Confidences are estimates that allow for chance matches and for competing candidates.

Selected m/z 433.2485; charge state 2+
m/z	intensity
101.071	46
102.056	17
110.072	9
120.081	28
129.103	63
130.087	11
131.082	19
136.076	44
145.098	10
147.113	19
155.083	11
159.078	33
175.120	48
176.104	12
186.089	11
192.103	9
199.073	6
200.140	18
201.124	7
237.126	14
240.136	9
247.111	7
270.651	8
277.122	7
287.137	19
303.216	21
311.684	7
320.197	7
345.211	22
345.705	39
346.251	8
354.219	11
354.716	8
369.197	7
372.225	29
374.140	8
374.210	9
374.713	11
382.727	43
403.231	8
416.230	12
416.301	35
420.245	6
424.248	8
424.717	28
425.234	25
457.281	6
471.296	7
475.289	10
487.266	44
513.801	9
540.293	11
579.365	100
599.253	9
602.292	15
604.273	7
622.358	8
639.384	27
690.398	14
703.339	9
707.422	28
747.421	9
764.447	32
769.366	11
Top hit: TGQYIKR [90%]
Modifications: none
Elemental formula: C38H64N12O11
Precursor mass error: +0.8 ppm
Bonds covered: 6 of 6
Residues whose order the peaks leave open: none
Peaks accounted for: y1 (175.120) | y2 (303.216) | y3 (416.301) | y4 (579.365) | y5 (707.422) | y5^2 (354.219) | y6 (764.447) | y6^2 (382.727) | b2 (159.078) | b3 (287.137) | y5-17 (690.398) | y5-17^2 (345.705) | y6-17 (747.421) | y6-17^2 (374.210) | a2 (131.082) | prec-18^2 (424.248) | int GQ (186.089) | Q immonium (101.071) | Y immonium (136.076)

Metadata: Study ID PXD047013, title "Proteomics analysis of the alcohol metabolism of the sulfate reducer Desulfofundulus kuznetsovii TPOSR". The sample originates from Desulfofundulus sp. TPOSR. Digest: trypsin. The instrument in this experiment was Orbitrap Exploris 480; ions were fragmented by HCD.